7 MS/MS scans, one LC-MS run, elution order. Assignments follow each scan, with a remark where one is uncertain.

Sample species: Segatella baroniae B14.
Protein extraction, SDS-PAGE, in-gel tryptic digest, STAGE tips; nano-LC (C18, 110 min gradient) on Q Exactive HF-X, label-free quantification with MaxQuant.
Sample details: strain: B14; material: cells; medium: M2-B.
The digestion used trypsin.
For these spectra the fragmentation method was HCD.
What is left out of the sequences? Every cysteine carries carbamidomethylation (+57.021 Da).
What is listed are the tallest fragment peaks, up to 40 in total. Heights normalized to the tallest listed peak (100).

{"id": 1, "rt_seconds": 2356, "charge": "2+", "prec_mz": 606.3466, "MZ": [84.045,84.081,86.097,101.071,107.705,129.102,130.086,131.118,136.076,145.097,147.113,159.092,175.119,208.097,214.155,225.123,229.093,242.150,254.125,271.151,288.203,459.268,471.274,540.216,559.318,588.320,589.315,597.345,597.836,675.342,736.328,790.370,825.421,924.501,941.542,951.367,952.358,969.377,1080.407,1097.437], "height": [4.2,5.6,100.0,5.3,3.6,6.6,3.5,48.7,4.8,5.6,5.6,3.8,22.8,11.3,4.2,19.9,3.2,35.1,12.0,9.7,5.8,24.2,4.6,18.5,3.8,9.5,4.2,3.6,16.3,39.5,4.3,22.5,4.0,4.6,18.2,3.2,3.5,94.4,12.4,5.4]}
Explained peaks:
L/I immonium 86.097
y1 175.119
y8 941.542
precursor-NH3++ 597.836
b2-NH3 254.125
b2 271.151
y2 288.203
y8++ 471.274
E-H2O immonium 84.045
b7 825.421
precursor-H2O++ 597.345
Top hit: NRPTENIVIR (prob. 0.90)
Molecular formula: C51H90N18O16 | Theoretical neutral mass: 1210.6782 Da | Taxon: Segatella baroniae

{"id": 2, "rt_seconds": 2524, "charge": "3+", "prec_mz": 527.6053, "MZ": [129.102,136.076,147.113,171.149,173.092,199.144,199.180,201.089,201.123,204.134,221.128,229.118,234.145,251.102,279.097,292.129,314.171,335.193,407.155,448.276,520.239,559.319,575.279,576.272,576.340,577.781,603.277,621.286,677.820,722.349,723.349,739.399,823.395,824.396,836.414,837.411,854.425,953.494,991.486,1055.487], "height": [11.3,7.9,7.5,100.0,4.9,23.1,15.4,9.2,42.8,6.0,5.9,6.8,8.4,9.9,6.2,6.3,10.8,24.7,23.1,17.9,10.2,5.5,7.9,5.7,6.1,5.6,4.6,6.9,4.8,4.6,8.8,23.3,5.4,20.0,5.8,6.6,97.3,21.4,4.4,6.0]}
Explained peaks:
a2 199.180
y1-H2O 129.102
y1 147.113
y10 1055.487
y2 204.134
y11++ 577.781
y13++ 677.820
y10-CH4SO 991.486
Top hit: IIAEVGATSM[+15.9949]KEMGK (prob. 0.55); or IIAEVGATSMKEM[+15.9949]GK (prob. 0.35)
Taxon: Segatella baroniae

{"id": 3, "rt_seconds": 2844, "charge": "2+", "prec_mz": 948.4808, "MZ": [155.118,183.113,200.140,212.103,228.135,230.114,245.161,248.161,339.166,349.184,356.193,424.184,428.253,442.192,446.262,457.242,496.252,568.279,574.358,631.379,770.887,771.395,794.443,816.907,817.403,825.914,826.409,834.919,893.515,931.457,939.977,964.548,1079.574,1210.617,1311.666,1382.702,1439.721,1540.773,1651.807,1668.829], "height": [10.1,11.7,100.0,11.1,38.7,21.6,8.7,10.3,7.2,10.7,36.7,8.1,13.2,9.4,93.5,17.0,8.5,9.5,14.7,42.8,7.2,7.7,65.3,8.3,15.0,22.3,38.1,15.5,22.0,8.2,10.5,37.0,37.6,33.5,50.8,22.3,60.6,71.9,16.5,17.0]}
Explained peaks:
a2 200.140
y4 446.262
y15 1540.773
y7 794.443
y14 1439.721
y12 1311.666
y6 631.379
b2 228.135
y16-NH3++ 826.409
y10 1079.574
y9 964.548
b3 356.193
y11 1210.617
y13 1382.702
y16-H2O++ 825.914
y8 893.515
int(QT) 230.114
b4 457.242
y16 1668.829
y16-NH3 1651.807
y16++ 834.919
y5 574.358
y4-H2O 428.253
int(QT-H2O) 212.103
precursor-NH3++ 939.977
y2 248.161
b6-NH3 568.279
b5-H2O 496.252
y15++ isotope 771.395
b3-NH3 339.166
y15++ 770.887
Top hit: NIQTGATMDAVYGKPTTK (prob. 0.99)
Molecular formula: C81H134N22O28S | Theoretical neutral mass: 1894.9459 Da | Taxon: Segatella baroniae

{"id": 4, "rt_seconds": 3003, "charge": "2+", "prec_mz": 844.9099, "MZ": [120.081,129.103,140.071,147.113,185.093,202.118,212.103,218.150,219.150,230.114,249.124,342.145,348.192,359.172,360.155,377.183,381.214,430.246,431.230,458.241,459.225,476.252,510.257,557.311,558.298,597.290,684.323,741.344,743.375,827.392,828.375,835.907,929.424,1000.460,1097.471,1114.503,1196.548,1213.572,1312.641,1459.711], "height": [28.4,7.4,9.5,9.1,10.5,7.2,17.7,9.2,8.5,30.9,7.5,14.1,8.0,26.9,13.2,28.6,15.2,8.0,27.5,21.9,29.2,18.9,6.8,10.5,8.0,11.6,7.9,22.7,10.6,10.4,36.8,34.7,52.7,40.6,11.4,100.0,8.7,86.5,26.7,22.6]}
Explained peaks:
y11 1114.503
y12 1213.572
y9 929.424
y10 1000.460
y8 828.375
precursor-H2O++ 835.907
b2 230.114
b4-NH3 459.225
b3 377.183
F immonium 120.081
b3-H2O 359.172
y13 1312.641
y7 741.344
y14 1459.711
b4-H2O 458.241
b4 476.252
b2-H2O 212.103
y3 381.214
b3-NH3 360.155
y5 597.290
y11-NH3 1097.471
b7-NH3 743.375
b5-H2O 557.311
y2 218.150
y1 147.113
y12-NH3 1196.548
int(TFV) 348.192
b5-NH3 558.298
y6 684.323
int(TF) 249.124
y1-H2O 129.103
a2 202.118
y4 510.257
Top hit: QTFVVNATSGSSEYAK (prob. 0.99)
Molecular formula: C73H113N19O27 | Theoretical neutral mass: 1687.8053 Da | Taxon: Segatella baroniae

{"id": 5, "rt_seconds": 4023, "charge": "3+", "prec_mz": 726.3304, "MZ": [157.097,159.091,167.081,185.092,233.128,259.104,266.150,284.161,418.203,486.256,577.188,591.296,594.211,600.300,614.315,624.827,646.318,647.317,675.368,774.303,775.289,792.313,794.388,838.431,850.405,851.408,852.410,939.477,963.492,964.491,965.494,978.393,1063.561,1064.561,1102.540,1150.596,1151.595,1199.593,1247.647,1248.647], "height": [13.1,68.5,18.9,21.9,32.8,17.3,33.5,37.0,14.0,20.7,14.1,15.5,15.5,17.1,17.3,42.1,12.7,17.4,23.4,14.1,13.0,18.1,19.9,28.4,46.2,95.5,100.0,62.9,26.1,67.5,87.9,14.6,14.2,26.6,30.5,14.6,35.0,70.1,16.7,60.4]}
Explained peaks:
y10 1199.593
W immonium 159.091
y8 939.477
y9 1102.540
y7 838.431
y6 675.368
b8 792.313
b3 259.104
y10++ 600.300
b6 594.211
y10-H2O++ 591.296
b9 978.393
b8-H2O 774.303
b6-NH3 577.188
b8-NH3 775.289
Top hit: SGNYGDPTWPYTYNELATK (prob. 0.90)
Molecular formula: C99H137N23O33 | Theoretical neutral mass: 2175.9749 Da | Taxon: Segatella baroniae

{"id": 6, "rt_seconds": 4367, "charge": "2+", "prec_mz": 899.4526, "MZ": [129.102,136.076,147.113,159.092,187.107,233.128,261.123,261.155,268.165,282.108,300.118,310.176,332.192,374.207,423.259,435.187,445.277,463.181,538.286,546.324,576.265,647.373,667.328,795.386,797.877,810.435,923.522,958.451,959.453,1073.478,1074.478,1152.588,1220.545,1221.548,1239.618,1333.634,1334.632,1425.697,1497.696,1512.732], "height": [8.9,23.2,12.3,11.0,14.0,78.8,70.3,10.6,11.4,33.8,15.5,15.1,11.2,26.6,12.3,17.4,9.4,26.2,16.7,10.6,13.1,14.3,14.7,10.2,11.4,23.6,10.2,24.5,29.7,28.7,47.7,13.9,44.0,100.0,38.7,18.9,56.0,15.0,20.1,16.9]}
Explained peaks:
y11 1239.618
y7 810.435
Y immonium 136.076
y13 1512.732
y12 1425.697
y6 647.373
b2 187.107
y10 1152.588
y1 147.113
b3-H2O 268.165
y3 332.192
W immonium 159.092
y2 261.155
y5 546.324
y8 923.522
y4 445.277
y1-H2O 129.102
Top hit: VSVSWSNDIYTTLANK (prob. 0.99)
Molecular formula: C80H124N20O27 | Theoretical neutral mass: 1796.8945 Da | Taxon: Segatella baroniae

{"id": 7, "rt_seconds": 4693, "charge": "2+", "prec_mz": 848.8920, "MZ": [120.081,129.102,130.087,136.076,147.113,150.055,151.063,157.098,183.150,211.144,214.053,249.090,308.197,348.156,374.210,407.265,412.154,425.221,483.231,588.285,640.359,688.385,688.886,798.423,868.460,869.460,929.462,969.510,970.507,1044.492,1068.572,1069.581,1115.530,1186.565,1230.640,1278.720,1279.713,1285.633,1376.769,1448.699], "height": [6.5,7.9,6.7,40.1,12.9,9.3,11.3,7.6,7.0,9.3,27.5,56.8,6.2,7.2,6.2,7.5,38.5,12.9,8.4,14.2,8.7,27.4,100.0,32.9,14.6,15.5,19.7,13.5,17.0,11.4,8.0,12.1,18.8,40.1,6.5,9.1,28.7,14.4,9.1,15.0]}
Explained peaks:
b2 249.090
y10 1186.565
Y immonium 136.076
b3 412.154
y6 798.423
y7 929.462
y9 1115.530
y12 1448.699
y11 1285.633
y4 588.285
y1 147.113
y3 425.221
y8 1044.492
int(PL) 211.144
y1-H2O 129.102
b3-CH4SO 348.156
int(PL-CO) 183.150
y1-NH3 130.087
F immonium 120.081
int(PLY) 374.210
Top hit: TM[+15.9949]YVAADMPLYFMK (prob. 0.99)
Molecular formula: C78H117N15O21S3 | Theoretical neutral mass: 1695.7711 Da | Taxon: Segatella baroniae